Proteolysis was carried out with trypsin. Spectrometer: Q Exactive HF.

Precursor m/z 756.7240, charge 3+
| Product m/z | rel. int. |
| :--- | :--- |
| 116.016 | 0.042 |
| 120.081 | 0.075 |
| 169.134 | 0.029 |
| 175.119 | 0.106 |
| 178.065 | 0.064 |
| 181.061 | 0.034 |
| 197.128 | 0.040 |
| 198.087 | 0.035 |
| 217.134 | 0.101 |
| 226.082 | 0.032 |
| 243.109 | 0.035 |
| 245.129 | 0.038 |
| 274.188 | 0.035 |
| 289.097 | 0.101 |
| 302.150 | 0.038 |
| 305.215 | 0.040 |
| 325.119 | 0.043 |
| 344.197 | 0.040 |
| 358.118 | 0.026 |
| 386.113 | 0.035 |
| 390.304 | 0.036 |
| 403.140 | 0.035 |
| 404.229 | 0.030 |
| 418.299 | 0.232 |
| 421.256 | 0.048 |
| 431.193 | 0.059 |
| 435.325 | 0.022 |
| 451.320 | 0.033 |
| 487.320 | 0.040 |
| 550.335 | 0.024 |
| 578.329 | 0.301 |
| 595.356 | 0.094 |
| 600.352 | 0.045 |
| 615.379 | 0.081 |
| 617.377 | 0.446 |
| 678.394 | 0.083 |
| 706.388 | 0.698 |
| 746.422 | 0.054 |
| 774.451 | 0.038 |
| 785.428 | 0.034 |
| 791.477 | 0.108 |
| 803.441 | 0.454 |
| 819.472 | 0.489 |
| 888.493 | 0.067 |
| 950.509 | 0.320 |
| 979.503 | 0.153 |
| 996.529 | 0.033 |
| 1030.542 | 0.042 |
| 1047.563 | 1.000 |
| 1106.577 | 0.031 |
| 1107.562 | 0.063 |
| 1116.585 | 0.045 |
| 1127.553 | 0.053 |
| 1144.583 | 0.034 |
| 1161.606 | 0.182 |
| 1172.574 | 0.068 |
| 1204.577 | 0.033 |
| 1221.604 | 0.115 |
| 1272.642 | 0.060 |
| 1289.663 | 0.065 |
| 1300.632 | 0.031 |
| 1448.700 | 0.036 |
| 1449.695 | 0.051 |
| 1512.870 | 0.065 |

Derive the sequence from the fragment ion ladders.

For the precursor at m/z 756.7240 in charge state 3+, the neutral mass is 2267.150 Da.

y ladder (C-terminus first), start = water + proton (19.018):
y1 175.119: +156.101 = R
y2 274.188: +99.069 = V
y3 421.256: +147.068 = F
y5 617.377: +196.121 = a gap (could be P + V, in either order)
y6 746.422: +129.045 = E
y7 803.441: +57.019 = G
y8 950.509: +147.068 = F
y9 1047.563: +97.054 = P
y10 1161.606: +114.043 = N
y11 1289.663: +128.057 = Q
y12 1449.695: +160.032 = C(+57.02)
From: last y ion; to: whole peptide (MH+); difference: 818.46 = an open gap

b series, read from the N-terminus, beginning at a proton (1.007):
b1 418.299: +417.292 = L/I with the terminal +304.21
b2 578.329: +160.030 = C(+57.02)
b3 706.388: +128.059 = Q
b4 819.472: +113.084 = L/I
b5 979.503: +160.031 = C(+57.02)
b6 1107.562: +128.059 = Q
b7 1221.604: +114.042 = N

These steps get as far as (+304.21)-LC(+57.02)QLC(+57.02)QNPFGE(196.121 Da)FVR, leaving the gaps open. L = Leu or Ile.

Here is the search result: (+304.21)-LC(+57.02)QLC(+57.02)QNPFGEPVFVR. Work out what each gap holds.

PV accounts for the 196.121 gap (calc. 196.121).
The peptide's calculated mass is 2267.152 Da.

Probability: 99%
Ions assigned:
- 175.12: y1
- 274.19: y2
- 421.26: y3
- 617.38: y5
- 746.42: y6
- 803.44: y7
- 950.51: y8
- 1047.56: y9
- 1161.61: y10
- 1289.66: y11
- 1449.70: y12
- 418.30: b1
- 578.33: b2
- 706.39: b3
- 819.47: b4
- 979.50: b5
- 1107.56: b6
- 1221.60: b7
- 404.23: y3-NH3
- 600.35: y5-NH3
- 785.43: y7-H2O
- 1030.54: y9-NH3
- 1144.58: y10-NH3
- 1272.64: y11-NH3
- 1204.58: b7-NH3
- 1448.70: b9-NH3
- 390.30: a1
- 550.34: a2
- 678.39: a3
- 791.48: a4
- 169.13: internal-PV-CO
- 197.13: internal-PV
- 217.13: internal-PF-CO
- 243.11: internal-QN
- 245.13: internal-PF
- 289.10: internal-C(+57.02)Q
- 302.15: internal-PFG
- 344.20: internal-PVF
- 403.14: internal-C(+57.02)QN
- 431.19: internal-PFGE
- 120.08: imm F
- 305.22: intact tag